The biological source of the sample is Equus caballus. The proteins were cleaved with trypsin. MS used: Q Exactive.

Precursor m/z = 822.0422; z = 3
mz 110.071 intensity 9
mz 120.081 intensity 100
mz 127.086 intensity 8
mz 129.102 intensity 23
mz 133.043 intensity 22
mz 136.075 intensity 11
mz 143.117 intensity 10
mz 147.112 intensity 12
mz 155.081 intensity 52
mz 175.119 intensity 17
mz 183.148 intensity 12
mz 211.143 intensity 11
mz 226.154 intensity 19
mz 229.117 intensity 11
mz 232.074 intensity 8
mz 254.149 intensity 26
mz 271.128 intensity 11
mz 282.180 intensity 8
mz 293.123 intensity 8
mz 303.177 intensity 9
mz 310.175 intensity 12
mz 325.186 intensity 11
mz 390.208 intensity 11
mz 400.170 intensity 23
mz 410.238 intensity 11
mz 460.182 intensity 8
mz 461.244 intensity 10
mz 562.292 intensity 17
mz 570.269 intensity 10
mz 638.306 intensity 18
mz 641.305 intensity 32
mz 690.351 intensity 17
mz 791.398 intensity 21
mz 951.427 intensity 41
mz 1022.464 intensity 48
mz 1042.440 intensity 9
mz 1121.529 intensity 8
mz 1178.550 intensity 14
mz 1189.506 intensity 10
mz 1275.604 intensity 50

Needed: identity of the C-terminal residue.
Residue: arginine (R).

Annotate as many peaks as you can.
175.119 y1
303.177 y3
390.208 y4
461.244 y5
562.292 y6
690.351 y7
791.398 y8
951.427 y9
1022.464 y10
1121.529 y11
1178.550 y12
1275.604 y13
638.306 y13++
211.143 b2
282.180 b3
410.238 b4
570.269 b5
641.305 b6
1042.440 b10
1189.506 b11
183.148 a2
127.086 internal PG-CO
155.081 internal PG
232.074 internal C(+57.02)A
254.149 internal PGV
325.186 internal PGVA
120.081 Imm-F
133.043 Imm-C(cam)

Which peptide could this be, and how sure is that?
PLAQC(+57.02)APGSC(+57.02)FPGVAC(+57.02)TQTASGAR
Estimated confidence: near certain
Could also be: none

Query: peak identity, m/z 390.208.
The peak at m/z 390.208 is assigned to y4, which represents the last 4 residues (SGAR), charge 1+.

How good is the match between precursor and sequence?
Calc. m/z 822.0437, error -1.9 ppm.

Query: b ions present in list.
b2, b3, b4, b5, b6, b10 and b11.

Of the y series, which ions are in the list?
y1, y3, y4, y5, y6, y7, y8, y9, y10, y11, y12 and y13.